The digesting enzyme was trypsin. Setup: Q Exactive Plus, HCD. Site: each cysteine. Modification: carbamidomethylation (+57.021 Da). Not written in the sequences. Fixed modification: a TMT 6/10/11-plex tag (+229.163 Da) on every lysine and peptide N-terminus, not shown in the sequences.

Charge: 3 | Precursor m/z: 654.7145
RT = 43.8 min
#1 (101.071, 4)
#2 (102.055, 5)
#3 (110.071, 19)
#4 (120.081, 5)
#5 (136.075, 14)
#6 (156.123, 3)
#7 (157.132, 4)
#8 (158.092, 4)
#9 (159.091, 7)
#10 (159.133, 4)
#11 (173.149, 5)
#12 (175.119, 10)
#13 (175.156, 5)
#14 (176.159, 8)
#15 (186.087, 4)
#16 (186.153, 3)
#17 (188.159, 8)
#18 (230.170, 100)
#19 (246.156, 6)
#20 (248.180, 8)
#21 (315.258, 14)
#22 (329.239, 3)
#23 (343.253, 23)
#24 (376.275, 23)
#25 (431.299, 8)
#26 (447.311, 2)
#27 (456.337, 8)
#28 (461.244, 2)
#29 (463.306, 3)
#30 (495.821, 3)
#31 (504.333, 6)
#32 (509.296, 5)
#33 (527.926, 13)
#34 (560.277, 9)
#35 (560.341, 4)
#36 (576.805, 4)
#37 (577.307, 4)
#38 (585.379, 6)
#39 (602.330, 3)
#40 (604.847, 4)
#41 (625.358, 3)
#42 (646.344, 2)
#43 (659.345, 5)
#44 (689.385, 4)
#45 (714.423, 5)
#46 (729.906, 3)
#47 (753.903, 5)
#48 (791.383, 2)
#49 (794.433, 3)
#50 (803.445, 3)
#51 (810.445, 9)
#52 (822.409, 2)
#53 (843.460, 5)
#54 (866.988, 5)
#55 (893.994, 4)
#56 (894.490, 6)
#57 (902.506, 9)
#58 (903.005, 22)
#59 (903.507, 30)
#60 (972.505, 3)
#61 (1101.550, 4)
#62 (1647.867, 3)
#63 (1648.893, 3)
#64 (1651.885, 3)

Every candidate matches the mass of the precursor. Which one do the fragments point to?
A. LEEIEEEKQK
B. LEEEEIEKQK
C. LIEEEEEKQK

C. Matched ions (b and y): 12 for A, 9 for B and 16 for C.

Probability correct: 0.99
Fragment assignments: {"101.07": "Q immonium", "102.06": "E immonium", "230.17": "intact tag", "315.26": "a1", "343.25": "b1", "376.28": "y1", "431.30": "y3^2", "456.34": "b2", "495.82": "y4^2", "504.33": "y2", "560.34": "y5^2", "585.38": "b3", "689.39": "y7^2", "714.42": "b4", "729.91": "b8^2", "753.90": "y8^2", "810.45": "y9^2", "843.46": "b5", "972.51": "b6", "1101.55": "b7"}